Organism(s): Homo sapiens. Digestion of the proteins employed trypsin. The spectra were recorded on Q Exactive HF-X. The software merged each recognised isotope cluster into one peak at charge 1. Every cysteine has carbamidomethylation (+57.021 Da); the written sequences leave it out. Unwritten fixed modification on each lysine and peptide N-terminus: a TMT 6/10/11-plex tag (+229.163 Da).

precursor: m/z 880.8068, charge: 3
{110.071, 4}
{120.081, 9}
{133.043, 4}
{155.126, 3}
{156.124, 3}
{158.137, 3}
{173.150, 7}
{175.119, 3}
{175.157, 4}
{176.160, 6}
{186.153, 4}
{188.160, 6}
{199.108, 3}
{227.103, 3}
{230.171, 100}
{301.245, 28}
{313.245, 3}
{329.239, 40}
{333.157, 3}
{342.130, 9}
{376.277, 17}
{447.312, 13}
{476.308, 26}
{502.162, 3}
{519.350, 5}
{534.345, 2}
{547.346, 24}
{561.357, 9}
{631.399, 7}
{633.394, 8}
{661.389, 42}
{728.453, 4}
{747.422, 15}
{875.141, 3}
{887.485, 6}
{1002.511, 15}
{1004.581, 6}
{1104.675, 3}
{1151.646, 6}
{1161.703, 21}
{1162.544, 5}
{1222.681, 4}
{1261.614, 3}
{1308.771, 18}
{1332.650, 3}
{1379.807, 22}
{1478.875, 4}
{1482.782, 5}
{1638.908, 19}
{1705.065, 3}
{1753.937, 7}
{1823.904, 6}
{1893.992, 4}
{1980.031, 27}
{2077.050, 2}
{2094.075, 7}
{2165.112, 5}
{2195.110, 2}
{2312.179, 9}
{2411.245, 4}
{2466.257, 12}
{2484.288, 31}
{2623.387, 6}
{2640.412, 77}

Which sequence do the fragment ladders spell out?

With a charge of 3+, the precursor at m/z 880.8068 amounts to 2639.399 Da as a neutral molecule.

In the y series, reading runs from the C-terminus and begins at water plus a proton (19.018):
y1 376.277: +357.259 = K(+229.16)
y2 447.312: +71.035 = A
y3 561.357: +114.045 = N
y ion 747.422: +186.065 = tentatively W, or A + D, or E + G, order unknown
y ion 1104.675: +357.253 = K(+229.16)
y ion 1161.703: +57.028 = G
y ion 1308.771: +147.068 = F
y ion 1379.807: +71.036 = A
y ion 1478.875: +99.068 = V
y ion 1638.908: +160.033 = C(+57.02)
y ion 1753.937: +115.029 = D
y ion 1980.031: +226.094 = tentatively E + P, order unknown
y ion 2094.075: +114.044 = N
y ion 2165.112: +71.037 = A
y ion 2312.179: +147.067 = F
MH+ exceeds the last y ion by 328.23, corresponding to V with the terminal +229.16

Series: b; read from: N-terminus; start: a proton (1.007):
b1 329.239: +328.232 = V with the terminal +229.16
b2 476.308: +147.069 = F
b3 547.346: +71.038 = A
b4 661.389: +114.043 = N
b6 887.485: +226.096 = tentatively E + P, order unknown
b7 1002.511: +115.026 = D
b8 1162.544: +160.033 = C(+57.02)
b9 1261.614: +99.070 = V
b10 1332.650: +71.036 = A
b ion 1893.992: +561.342 = a gap, not read here

These steps get as far as VFAN[gap 226.096]DCVAFGK[gap 186.065]NAK, leaving the gaps open.

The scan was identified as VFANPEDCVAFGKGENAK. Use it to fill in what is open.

PE accounts for the 226.096 gap (calc. 226.095).
GE accounts for the 186.065 gap (calc. 186.064).
Its calculated mass is 2639.399 Da, and the precursor gives 2639.399.

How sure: 99%
Explained peaks: 376.277 (y1) | 447.312 (y2) | 561.357 (y3) | 747.422 (y5) | 1104.675 (y6) | 1161.703 (y7) | 1308.771 (y8) | 1379.807 (y9) | 1478.875 (y10) | 1638.908 (y11) | 1753.937 (y12) | 1980.031 (y14) | 2094.075 (y15) | 2165.112 (y16) | 2312.179 (y17) | 329.239 (b1) | 476.308 (b2) | 547.346 (b3) | 661.389 (b4) | 887.485 (b6) | 1002.511 (b7) | 1162.544 (b8) | 1261.614 (b9) | 1332.650 (b10) | 1893.992 (b13) | 2077.050 (y15-NH3) | 301.245 (a1) | 519.350 (a3) | 633.394 (a4) | 875.141 (prec-NH3 3+) | 2640.412 (prec) | 199.108 (internal PE-CO) | 227.103 (internal PE) | 333.157 (internal FAN) | 342.130 (internal PED) | 502.162 (internal PEDC) | 120.081 (imm F) | 133.043 (imm C(cam)) | 230.171 (cleaved tag)